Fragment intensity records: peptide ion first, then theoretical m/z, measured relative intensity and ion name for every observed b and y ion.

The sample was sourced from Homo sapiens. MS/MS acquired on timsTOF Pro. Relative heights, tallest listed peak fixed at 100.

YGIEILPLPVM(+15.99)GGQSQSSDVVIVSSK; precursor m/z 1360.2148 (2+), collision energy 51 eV
420.245 <50%> "y4"
463.219 <27%> "b4"
533.329 <66%> "y5"
576.303 <100%> "b5"
632.398 <73%> "y6"
689.387 <66%> "b6"
899.524 <43%> "b8"
1095.645 <33%> "b10"
1299.702 <67%> "b12"

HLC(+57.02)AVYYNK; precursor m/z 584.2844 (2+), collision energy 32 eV
251.150 <55%> "b2"
261.156 <41%> "y2"
411.181 <57%> "b3"
424.219 <62%> "y3"
482.218 <66%> "b4"
581.286 <100%> "b5"
587.282 <61%> "y4"
686.351 <10%> "y5"
744.350 <84%> "b6"
757.388 <20%> "y6"
907.413 <34%> "b7"
917.419 <19%> "y7"
1021.456 <12%> "b8"
1030.503 <4%> "y8"

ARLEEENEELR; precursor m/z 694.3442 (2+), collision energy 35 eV
288.203 <100%> "y2"
470.272 <89%> "b4"
546.288 <36%> "y4"
599.315 <83%> "b5"
660.331 <56%> "y5"
789.374 <59%> "y6"
842.400 <65%> "b7"
918.416 <15%> "y7"
971.443 <67%> "b8"
1047.459 <56%> "y8"
1100.485 <73%> "b9"
1160.543 <70%> "y9"
1213.570 <56%> "b10"

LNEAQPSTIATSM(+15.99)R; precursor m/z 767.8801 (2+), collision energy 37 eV
228.134 <25%> "b2"
322.154 <8%> "y2"
357.177 <88%> "b3"
409.186 <29%> "y3"
428.214 <37%> "b4"
510.234 <23%> "y4"
556.273 <35%> "b5"
581.271 <33%> "y5"
653.325 <16%> "b6"
694.355 <28%> "y6"
740.357 <7%> "b7"
795.403 <19%> "y7"
841.405 <16%> "b8"
882.435 <7%> "y8"
954.489 <23%> "b9"
979.488 <100%> "y9"
1025.526 <15%> "b10"
1107.546 <21%> "y10"
1178.583 <12%> "y11"
1307.626 <18%> "y12"

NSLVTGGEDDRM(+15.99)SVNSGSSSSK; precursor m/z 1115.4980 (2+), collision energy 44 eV
321.177 <67%> "y3"
408.209 <14%> "y4"
515.282 <90%> "b5"
758.368 <53%> "b8"
988.422 <47%> "b10"
1242.574 <14%> "y12"
1357.601 <100%> "y13"

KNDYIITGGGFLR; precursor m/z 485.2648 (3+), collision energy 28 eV
288.203 <91%> "y2"
374.205 <87%> "b6(2+)"
510.261 <100%> "b10(2+)"
549.314 <36%> "y5"
606.336 <72%> "y6"
663.346 <87%> "y12(2+)"
747.404 <87%> "b6"

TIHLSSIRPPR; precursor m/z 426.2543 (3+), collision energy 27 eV
272.172 <21%> "y2"
352.198 <24%> "b3"
363.224 <39%> "y6(2+)"
369.224 <100%> "y3"
406.741 <69%> "y7(2+)"
463.283 <83%> "y8(2+)"
465.282 <30%> "b4"
525.326 <22%> "y4"
531.812 <76%> "y9(2+)"
588.354 <29%> "y10(2+)"
638.410 <32%> "y5"
639.346 <26%> "b6"
725.442 <13%> "y6"
812.474 <37%> "y7"
908.531 <20%> "b8"
925.558 <35%> "y8"

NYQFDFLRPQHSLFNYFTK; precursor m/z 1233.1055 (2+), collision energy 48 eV
395.229 <48%> "y3"
553.241 <61%> "b4"
558.292 <21%> "y4"
668.267 <36%> "b5"
815.336 <37%> "b6"
819.404 <73%> "y6"
932.488 <35%> "y7"
1084.521 <29%> "b8"
1156.579 <100%> "y9"
1309.632 <37%> "b10"

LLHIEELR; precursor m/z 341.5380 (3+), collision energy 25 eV
288.203 <32%> "y2"
330.190 <12%> "y5(2+)"
364.234 <34%> "b3"
398.719 <35%> "y6(2+)"
417.246 <25%> "y3"
455.261 <24%> "y7(2+)"
546.288 <68%> "y4"
606.361 <7%> "b5"
659.372 <100%> "y5"
796.431 <22%> "y6"

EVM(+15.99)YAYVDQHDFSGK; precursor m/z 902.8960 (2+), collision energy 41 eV
376.154 <34%> "b3"
438.235 <14%> "y4"
539.217 <91%> "b4"
553.262 <17%> "y5"
610.254 <73%> "b5"
690.321 <30%> "y6"
872.386 <34%> "b7"
933.406 <83%> "y8"
987.413 <46%> "b8"
1195.538 <94%> "y10"
1266.575 <37%> "y11"
1429.638 <100%> "y12"

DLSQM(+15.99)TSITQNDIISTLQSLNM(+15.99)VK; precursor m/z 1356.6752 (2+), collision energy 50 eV
393.217 <40%> "y3"
507.260 <60%> "y4"
591.244 <13%> "b5"
620.344 <14%> "y5"
692.292 <83%> "b6"
707.376 <58%> "y6"
779.324 <100%> "b7"
835.434 <73%> "y7"
892.408 <68%> "b8"
948.518 <73%> "y8"
993.456 <73%> "b9"
1049.566 <29%> "y9"
1136.598 <30%> "y10"
1235.557 <13%> "b11"
1249.682 <87%> "y11"
1350.584 <51%> "b12"
1463.668 <81%> "b13"

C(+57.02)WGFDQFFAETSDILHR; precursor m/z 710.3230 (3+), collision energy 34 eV
404.139 <19%> "b3"
425.262 <26%> "y3"
485.751 <51%> "y8(2+)"
521.270 <63%> "y9(2+)"
538.346 <19%> "y4"
594.804 <60%> "y10(2+)"
653.373 <71%> "y5"
666.234 <47%> "b5"
732.367 <63%> "y12(2+)"
740.405 <63%> "y6"
789.881 <44%> "y13(2+)"
794.293 <22%> "b6"
841.453 <45%> "y7"
941.361 <63%> "b7"
970.495 <100%> "y8"
1041.532 <58%> "y9"
1188.601 <11%> "y10"

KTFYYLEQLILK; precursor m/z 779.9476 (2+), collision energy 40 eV
230.150 <31%> "b2"
260.197 <46%> "y2"
373.281 <44%> "y3"
377.218 <50%> "b3"
486.365 <56%> "y4"
540.282 <59%> "b4"
614.424 <40%> "y5"
703.345 <100%> "b5"
743.466 <16%> "y6"
816.429 <34%> "b6"
856.550 <50%> "y7"
945.472 <25%> "b7"
1019.614 <81%> "y8"
1073.530 <46%> "b8"
1182.677 <8%> "y9"
1186.614 <14%> "b9"
1299.698 <12%> "b10"
1329.745 <22%> "y10"
1412.782 <6%> "b11"
1430.793 <31%> "y11"

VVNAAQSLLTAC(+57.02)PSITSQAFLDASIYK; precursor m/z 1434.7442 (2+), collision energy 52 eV
310.176 <74%> "y2"
313.187 <67%> "b3"
384.224 <80%> "b4"
423.260 <64%> "y3"
455.261 <62%> "b5"
510.292 <100%> "y4"
581.329 <68%> "y5"
583.320 <27%> "b6"
670.352 <69%> "b7"
696.356 <53%> "y6"
783.436 <57%> "b8"
809.440 <88%> "y7"
896.520 <66%> "b9"
956.509 <43%> "y8"
997.568 <63%> "b10"
1027.546 <58%> "y9"
1068.605 <11%> "b11"
1155.604 <24%> "y10"
1228.635 <53%> "b12"
1343.684 <46%> "y12"
1456.768 <62%> "y13"
1640.853 <24%> "y15"